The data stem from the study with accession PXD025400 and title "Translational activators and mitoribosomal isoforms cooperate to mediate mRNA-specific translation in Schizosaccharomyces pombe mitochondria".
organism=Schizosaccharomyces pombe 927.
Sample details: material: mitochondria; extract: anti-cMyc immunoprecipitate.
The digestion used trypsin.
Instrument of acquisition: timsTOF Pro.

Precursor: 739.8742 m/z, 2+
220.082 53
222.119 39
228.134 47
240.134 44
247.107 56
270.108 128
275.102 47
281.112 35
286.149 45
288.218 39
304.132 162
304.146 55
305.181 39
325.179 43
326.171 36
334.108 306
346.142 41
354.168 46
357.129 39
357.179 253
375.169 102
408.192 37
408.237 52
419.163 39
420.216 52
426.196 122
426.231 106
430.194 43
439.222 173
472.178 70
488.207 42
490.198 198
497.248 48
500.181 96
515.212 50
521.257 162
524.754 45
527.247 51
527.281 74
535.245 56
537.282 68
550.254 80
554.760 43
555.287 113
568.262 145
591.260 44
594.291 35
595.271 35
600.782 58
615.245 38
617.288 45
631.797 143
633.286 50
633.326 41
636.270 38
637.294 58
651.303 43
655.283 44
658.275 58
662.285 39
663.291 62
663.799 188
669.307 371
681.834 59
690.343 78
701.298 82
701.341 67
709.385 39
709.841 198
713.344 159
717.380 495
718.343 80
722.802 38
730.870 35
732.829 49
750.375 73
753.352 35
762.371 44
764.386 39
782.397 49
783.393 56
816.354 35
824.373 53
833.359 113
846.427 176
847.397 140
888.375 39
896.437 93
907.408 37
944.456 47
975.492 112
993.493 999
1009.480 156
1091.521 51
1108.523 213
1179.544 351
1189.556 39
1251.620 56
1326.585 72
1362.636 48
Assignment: VQEIYEPVTDGTK
Confidence in the match: high
Mods: none
Molecular formula: C65H103N15O24
Calculated monoisotopic mass: 1477.7300 Da
Protein's organism: Schizosaccharomyces pombe
Order not fixed by the main ion series: P7-V8, G11-K13
Marked peaks:
- y7+, 717.38
- b3+, 357.18
- y8+, 846.43
- y5+, 521.26
- y9+, 1009.48
- y12++, 690.34
- y12-NH3++, 681.83
- y11+, 1251.62
- y4+, 420.22
- y12-NH3+, 1362.64
- b2+, 228.13
- b6+, 762.37
- b5+, 633.33
- y3+, 305.18
- parent-H2O++, 730.87